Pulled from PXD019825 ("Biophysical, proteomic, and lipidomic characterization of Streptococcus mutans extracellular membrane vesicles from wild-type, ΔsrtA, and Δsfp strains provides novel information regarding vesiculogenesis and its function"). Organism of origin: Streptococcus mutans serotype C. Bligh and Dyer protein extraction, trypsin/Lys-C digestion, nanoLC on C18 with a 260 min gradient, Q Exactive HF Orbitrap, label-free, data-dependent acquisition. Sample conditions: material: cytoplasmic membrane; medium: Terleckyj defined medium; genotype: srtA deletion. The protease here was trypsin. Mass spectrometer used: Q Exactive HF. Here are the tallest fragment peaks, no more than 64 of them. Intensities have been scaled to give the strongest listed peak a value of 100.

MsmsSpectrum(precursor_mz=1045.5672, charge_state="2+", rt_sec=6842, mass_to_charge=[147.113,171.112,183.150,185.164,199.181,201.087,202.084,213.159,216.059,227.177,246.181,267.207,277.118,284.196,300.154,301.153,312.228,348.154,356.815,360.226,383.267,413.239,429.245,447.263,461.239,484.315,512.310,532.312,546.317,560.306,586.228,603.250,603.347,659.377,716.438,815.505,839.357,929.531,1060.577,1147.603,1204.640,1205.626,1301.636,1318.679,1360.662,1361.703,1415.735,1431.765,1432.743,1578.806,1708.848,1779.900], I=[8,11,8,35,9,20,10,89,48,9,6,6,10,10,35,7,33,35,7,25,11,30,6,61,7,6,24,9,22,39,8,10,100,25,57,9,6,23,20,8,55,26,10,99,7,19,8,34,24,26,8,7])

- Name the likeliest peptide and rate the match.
  VLVAEFINGSMNVIGVSNVK, probability 0.99

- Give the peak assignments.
  m/z 147.113: y1
m/z 171.112: internal VA
m/z 185.164: a2
m/z 201.087: internal AE
m/z 202.084: internal SN
m/z 213.159: b2
m/z 246.181: y2
m/z 277.118: internal EF
m/z 284.196: internal LVA
m/z 300.154: internal VAE
m/z 301.153: internal VSN
m/z 312.228: b3
m/z 348.154: internal AEF
m/z 360.226: y3
m/z 383.267: b4
m/z 413.239: internal LVAE
m/z 429.245: y4-18
m/z 447.263: y4
m/z 461.239: internal AEFI
m/z 484.315: a5
m/z 512.310: b5
m/z 546.317: y5
m/z 603.347: y6
m/z 659.377: b6
m/z 716.438: y7
m/z 815.505: y8
m/z 929.531: y9
m/z 1060.577: y10
m/z 1147.603: y11
m/z 1204.640: y12
m/z 1301.636: y13-17
m/z 1318.679: y13
m/z 1431.765: y14
m/z 1578.806: y15